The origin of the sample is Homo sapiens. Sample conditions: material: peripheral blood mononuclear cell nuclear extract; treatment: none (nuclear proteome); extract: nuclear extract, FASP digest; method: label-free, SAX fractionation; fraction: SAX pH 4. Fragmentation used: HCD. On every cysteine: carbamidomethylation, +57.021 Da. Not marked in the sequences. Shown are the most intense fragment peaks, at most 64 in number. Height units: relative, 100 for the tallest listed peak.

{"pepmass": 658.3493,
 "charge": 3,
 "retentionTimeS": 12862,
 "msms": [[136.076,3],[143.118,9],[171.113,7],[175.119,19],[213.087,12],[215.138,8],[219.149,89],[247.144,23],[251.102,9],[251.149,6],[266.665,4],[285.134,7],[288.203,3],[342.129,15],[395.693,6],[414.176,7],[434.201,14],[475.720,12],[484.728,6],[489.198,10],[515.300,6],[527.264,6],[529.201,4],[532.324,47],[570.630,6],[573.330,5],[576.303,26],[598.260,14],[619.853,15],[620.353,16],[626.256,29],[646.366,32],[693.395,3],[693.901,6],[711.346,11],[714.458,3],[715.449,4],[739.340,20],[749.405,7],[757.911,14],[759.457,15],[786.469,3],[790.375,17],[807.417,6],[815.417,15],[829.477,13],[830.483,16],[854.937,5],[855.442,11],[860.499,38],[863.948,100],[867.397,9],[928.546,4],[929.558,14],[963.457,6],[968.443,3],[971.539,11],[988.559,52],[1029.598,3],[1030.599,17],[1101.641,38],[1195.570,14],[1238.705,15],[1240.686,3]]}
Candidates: {"VFPDEFHLQTLNPFLR": "near certain"}
PTMs: none
Chemical formula: C94H137N23O24
Precursor mass error: +2.7 ppm
Cleavages seen: 13 of 15
Observed mass: 1972.026 Da
Residues whose order the peaks leave open: V1-F2, P13-F14
Fragment ions: 175.12 -> y1+, 213.09 -> internal PD, 215.14 -> internal TL, 219.15 -> a2+, 247.14 -> b2+, 251.15 -> internal HL, 266.67 -> y4++, 285.13 -> internal FH, 288.20 -> y2+, 342.13 -> internal PDE, 414.18 -> internal EFH, 489.20 -> internal FPDE, 515.30 -> y4-NH3+, 527.26 -> internal EFHL, 529.20 -> internal DEFH, 532.32 -> y4+, 576.30 -> y14+++, 619.85 -> y10++, 620.35 -> y10++ M+1, 626.26 -> internal PDEFH, 646.37 -> y5+, 693.40 -> y11++, 693.90 -> y11++ M+1, 739.34 -> internal PDEFHL, 749.41 -> y12-NH3++, 757.91 -> y12++, 759.46 -> y6+, 815.42 -> y13++, 854.94 -> y14-H2O++, 855.44 -> y14-NH3++, 860.50 -> y7+, 863.95 -> y14++, 971.54 -> y8-NH3+, 988.56 -> y8+, 1101.64 -> y9+, 1238.71 -> y10+